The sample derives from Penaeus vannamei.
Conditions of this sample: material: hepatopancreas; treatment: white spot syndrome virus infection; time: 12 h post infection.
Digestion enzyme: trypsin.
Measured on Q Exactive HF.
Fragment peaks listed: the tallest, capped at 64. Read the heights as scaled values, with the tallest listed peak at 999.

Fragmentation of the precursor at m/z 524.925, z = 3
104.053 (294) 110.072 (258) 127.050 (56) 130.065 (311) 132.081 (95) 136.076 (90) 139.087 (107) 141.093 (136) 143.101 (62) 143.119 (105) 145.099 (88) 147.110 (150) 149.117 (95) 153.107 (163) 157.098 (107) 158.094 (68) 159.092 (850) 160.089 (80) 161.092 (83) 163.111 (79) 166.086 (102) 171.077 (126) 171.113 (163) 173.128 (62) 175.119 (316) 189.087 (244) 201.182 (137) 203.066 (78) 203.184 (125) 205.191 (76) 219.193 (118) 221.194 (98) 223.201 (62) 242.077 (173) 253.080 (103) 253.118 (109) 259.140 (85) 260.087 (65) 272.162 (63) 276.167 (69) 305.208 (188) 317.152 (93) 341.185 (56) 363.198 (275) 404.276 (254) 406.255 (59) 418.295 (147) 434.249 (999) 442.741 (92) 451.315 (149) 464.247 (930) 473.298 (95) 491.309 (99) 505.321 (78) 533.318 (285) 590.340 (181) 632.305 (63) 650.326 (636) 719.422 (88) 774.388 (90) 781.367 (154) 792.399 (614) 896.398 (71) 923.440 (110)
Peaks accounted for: y1 at 175.119, y2 at 276.167, y3 at 363.198, y4 at 464.247, y5 at 650.326, y6 at 781.367, y7 at 896.398, b1 at 434.249, b2 at 533.318, b3 at 590.340, b5 at 792.399, b6 at 923.440, y1-NH3 at 158.094, y2-NH3 at 259.140, y5-H2O at 632.305, y5-NH3++ at 317.152, b5-H2O at 774.388, a1 at 406.255, a2 at 505.321, internal VG at 157.098, internal TS-CO at 161.092, internal TS-H2O at 171.077, internal TS at 189.087, internal SD at 203.066, internal GSD-H2O at 242.077, internal GSD at 260.087, Imm-M at 104.053, Imm-W at 159.092
First choice: [+304.2054]-EVGSDMWTSTR, probability 99%
Calculated monoisotopic mass: 1571.7557 Da | Organism: Penaeus vannamei | Precursor neutral mass: 1571.753 Da | Order not fixed by the main ion series: none